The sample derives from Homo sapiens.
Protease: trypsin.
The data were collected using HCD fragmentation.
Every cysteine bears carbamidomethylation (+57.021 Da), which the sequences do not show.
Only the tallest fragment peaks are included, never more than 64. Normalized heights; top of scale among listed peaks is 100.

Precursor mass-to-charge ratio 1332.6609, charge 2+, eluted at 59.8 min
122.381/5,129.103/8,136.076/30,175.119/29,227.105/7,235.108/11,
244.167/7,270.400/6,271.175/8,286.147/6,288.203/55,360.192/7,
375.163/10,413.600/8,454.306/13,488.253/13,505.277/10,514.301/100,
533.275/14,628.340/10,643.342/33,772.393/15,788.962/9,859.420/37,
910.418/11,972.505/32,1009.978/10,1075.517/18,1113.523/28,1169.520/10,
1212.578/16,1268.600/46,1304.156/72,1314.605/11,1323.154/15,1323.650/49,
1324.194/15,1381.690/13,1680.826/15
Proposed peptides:
  AYGAGLLSSYGELLHCLSEEPEIR (prob. 90%)
Molecular formula: C117H182N30O39S; Monoisotopic mass: 2663.2901 Da; Precursor error: +6.4 ppm; From protein: Tyrosine 3-monooxygenase (TH, P07101); Observed mass: 2663.307 Da
Assigned peaks:
  175.119 y1
  288.203 y2
  514.301 y4
  643.342 y5
  772.393 y6
  859.420 y7
  972.505 y8
  1009.978 y17^2
  235.108 b2
  533.275 b6
  271.175 y2-17
  628.340 b7-18
  505.277 a6
  1323.650 precursor-18^2
  227.105 int EP
  136.076 Y immonium